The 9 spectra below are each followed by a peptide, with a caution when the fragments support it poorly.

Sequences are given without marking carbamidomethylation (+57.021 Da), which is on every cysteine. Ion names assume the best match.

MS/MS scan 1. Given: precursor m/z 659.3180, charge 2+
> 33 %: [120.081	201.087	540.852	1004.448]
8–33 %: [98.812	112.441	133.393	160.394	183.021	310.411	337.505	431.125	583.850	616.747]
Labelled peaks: 201.09 -> b2; 1004.45 -> y9
Assignment: EAISQEEADVAR - low

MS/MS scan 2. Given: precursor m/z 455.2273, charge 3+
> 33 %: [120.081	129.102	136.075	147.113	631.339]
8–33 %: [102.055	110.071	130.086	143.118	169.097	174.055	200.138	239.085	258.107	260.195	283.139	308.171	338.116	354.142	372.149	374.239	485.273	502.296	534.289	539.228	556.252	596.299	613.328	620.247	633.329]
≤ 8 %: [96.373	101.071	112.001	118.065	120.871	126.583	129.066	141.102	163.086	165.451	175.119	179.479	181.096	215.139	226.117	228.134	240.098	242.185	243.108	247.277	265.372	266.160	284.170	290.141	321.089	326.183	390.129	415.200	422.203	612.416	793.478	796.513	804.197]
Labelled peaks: no ion series assigned
Assignment: unknown

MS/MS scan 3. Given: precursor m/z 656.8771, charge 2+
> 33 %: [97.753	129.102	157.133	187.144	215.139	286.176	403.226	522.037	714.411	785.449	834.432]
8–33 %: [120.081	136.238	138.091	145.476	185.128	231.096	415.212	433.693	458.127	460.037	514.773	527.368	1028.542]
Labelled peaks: 714.41 -> y6
Assignment: KDIELEILSPR - low

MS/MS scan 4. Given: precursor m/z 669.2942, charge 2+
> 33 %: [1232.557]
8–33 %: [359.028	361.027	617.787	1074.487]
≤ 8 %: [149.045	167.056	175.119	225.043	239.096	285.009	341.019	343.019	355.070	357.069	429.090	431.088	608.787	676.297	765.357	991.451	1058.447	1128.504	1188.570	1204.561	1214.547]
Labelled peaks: no ion series assigned
Assignment: unidentified

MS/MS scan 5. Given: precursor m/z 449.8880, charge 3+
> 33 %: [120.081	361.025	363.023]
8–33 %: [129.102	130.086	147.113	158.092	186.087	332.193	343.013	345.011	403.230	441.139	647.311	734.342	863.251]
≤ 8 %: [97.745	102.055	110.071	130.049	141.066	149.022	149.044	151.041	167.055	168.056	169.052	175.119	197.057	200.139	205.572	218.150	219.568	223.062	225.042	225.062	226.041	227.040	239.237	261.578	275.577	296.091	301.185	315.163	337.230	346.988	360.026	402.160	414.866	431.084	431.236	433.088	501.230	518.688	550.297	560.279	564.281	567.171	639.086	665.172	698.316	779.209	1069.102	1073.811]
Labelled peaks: 102.06 -> imm. E; 158.09 -> y1-NH3; 175.12 -> y1; 431.24 -> y3; 501.23 -> b5; 560.28 -> y4; 647.31 -> y5; 734.34 -> y6
Assignment: VSNAEISSEQQR - high
Bond coverage: 6 of 11

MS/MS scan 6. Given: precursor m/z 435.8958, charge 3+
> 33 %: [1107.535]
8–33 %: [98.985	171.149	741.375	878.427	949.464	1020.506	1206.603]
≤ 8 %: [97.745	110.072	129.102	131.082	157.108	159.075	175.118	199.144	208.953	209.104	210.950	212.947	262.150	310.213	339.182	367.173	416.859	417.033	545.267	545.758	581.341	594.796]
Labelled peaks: no ion series assigned
Assignment: no peptide assigned

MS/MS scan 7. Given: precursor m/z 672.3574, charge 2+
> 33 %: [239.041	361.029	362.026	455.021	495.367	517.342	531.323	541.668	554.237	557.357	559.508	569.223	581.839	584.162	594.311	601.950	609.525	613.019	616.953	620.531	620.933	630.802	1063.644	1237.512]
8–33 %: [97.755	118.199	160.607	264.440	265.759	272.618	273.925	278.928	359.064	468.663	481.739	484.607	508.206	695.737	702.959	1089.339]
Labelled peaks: no ion series assigned
Assignment: no peptide assigned

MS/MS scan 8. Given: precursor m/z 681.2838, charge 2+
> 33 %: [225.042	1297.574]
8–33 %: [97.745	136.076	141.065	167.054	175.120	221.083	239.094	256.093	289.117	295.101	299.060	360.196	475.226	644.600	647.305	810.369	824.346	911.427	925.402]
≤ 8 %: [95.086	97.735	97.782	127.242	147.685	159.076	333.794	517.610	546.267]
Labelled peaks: no ion series assigned
Assignment: unassigned

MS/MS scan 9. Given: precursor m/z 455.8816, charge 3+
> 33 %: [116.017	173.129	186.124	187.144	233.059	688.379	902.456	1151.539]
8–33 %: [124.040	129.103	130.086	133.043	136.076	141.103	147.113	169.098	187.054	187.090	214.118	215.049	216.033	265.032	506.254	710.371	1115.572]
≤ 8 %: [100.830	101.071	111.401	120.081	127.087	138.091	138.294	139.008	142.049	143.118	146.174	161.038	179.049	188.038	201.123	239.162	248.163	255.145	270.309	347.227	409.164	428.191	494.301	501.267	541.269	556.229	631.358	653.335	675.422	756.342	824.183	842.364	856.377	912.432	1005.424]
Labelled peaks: no ion series assigned
Assignment: unassigned

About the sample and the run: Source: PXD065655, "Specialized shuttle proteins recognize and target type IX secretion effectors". The sample is from Flavobacterium johnsoniae. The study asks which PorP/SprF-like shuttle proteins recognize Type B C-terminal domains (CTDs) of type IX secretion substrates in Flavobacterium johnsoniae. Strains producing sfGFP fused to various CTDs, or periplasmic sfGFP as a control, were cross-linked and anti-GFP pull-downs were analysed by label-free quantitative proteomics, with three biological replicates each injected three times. Proteins were digested with trypsin. Spectrometer: Q Exactive Plus. Fragment m/z values are singly charged equivalents where a charge could be assigned, and as recorded otherwise.